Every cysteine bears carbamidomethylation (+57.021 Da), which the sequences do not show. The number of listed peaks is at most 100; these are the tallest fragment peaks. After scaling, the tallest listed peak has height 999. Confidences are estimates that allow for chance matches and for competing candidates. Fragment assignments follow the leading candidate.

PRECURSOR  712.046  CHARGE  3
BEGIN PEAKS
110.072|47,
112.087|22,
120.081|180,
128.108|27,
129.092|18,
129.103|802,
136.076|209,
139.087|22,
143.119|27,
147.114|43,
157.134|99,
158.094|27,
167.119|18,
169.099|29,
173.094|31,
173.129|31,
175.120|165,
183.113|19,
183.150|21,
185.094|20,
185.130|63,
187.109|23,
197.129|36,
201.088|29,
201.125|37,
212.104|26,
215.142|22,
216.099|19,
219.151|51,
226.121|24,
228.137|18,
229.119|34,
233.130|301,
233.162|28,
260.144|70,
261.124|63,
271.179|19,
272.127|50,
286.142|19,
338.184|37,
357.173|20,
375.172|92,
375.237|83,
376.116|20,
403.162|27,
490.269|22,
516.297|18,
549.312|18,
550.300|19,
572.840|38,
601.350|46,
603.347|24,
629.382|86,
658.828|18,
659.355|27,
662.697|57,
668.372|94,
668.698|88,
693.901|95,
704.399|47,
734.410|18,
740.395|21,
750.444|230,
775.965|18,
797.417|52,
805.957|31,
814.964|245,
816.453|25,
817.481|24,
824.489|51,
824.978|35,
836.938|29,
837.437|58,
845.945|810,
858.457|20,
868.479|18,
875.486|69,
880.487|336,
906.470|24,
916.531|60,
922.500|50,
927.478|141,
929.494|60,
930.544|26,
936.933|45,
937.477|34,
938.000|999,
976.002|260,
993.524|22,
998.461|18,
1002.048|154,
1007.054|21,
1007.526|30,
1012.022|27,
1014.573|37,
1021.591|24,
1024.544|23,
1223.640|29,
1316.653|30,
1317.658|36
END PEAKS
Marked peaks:
ion	m/z
y1	175.120
y8	875.486
y9++	516.297
y10++	572.840
y11++	629.382
y12++	693.901
y13++	750.444
y14++	814.964
y15++	880.487
y16++	938.000
y17++	1002.048
y17+++	668.372
b2	260.144
b3	375.172
b15++	858.457
y1-NH3	158.094
y2-NH3	271.179
y14-H2O++	805.957
y16-NH3++	929.494
y17-NH3++	993.524
imm R-NH3	112.087
Assignment: MKDMELELLRGSQAIMLR
Confidence in the match: 99%
Molecular formula: C90H160N26O27S3
Matched intensity: 36%
Species: Homo sapiens

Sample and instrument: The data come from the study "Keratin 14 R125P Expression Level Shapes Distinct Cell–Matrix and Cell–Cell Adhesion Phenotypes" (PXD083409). Organism of origin: Homo sapiens. enzyme=trypsin. The measurements were made on Q Exactive HF.